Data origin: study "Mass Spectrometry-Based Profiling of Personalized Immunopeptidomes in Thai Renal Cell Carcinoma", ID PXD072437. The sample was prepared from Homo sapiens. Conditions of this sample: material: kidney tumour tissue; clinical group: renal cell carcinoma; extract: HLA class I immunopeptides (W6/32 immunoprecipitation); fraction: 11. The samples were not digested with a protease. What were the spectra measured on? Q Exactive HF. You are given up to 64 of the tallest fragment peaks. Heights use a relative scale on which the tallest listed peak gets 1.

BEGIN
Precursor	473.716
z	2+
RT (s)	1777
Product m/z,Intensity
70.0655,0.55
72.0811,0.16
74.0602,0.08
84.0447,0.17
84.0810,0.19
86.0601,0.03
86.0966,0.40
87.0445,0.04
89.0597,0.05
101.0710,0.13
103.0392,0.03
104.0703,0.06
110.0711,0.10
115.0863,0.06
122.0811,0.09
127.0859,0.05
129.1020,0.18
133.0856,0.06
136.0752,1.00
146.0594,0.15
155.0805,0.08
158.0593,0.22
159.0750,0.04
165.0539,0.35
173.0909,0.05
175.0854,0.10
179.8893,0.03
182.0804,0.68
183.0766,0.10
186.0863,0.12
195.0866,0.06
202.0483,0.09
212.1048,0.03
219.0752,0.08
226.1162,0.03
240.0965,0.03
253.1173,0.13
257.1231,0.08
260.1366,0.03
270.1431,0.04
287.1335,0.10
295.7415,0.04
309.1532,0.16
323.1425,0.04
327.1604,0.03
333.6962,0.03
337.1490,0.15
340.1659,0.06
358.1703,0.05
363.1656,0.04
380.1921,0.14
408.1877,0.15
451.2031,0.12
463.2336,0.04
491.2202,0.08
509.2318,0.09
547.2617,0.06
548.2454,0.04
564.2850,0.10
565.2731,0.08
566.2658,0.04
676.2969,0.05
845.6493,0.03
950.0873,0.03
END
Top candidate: (pyro)-QAGPATGQAY, probability 0.99
Modifications: cyclisation to pyroglutamate on the N-terminus | Bond coverage: 7 of 9 | Protein's organism: Homo sapiens | Observed mass: 945.417 Da | Residues the ladder does not order: Q1-A2, G7-Q8
Peak annotations:
70.0655 P immonium
74.0602 T immonium
84.0447 a_1
101.0710 Q immonium
136.0752 Y immonium
155.0805 a_2
159.0750 internal-TG
173.0909 internal-AT
182.0804 y_1
183.0766 b_2
186.0863 internal-GQ
212.1048 a_3
226.1162 internal-AGP
240.0965 b_3
253.1173 y_2
257.1231 internal-GQA
270.1431 internal-PAT
287.1335 internal-TGQ
309.1532 a_4
327.1604 internal-GPAT
337.1490 b_4
358.1703 internal-ATGQ
363.1656 y_3-H2O
380.1921 a_5
408.1877 b_5
491.2202 b_6-H2O
509.2318 b_6
548.2454 b_7-H2O
676.2969 b_8-H2O